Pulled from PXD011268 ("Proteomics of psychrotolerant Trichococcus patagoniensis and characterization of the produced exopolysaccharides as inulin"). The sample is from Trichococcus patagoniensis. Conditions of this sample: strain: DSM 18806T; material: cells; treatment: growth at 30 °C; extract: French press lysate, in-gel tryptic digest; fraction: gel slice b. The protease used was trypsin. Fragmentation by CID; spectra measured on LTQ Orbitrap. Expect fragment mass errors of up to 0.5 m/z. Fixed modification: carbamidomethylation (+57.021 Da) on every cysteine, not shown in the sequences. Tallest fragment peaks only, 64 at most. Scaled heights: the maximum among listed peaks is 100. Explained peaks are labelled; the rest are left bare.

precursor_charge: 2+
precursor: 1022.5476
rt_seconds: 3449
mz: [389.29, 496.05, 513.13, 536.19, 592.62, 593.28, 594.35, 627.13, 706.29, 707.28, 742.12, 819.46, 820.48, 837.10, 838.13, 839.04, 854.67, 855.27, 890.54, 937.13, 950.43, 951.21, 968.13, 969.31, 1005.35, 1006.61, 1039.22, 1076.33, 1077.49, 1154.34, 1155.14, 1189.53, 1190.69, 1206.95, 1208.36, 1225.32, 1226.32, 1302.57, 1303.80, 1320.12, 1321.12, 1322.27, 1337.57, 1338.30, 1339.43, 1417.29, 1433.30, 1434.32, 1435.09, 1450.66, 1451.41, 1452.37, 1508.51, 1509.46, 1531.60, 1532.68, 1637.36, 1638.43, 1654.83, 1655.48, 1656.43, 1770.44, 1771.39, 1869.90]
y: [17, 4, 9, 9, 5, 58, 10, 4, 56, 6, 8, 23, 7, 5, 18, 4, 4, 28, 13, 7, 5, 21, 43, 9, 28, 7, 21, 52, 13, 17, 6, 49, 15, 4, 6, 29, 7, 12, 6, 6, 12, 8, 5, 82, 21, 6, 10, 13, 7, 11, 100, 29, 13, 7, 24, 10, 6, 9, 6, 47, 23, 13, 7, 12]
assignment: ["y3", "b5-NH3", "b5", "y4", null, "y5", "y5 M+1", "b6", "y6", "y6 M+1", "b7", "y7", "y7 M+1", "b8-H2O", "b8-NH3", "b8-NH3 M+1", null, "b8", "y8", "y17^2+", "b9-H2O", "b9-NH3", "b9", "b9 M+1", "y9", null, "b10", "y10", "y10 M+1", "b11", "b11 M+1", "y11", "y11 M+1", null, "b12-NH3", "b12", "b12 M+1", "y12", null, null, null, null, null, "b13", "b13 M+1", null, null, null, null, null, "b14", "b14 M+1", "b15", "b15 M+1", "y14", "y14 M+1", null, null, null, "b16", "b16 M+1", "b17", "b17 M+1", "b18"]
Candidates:
1. AVENVNDIIADAILGFDVR [very high, 99%]
Molecular formula: C90H146N24O30
Monoisotopic mass: 2043.0637 Da
Mass error: +8.3 ppm
Matched intensity: 89%
Bond coverage: 15 of 18
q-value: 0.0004
From protein: Enolase (eno, A0A2T5IN80)
Protein's organism: Trichococcus patagoniensis
Observed mass: 2043.081 Da
Order taken from the database: A1-V2, E3-V5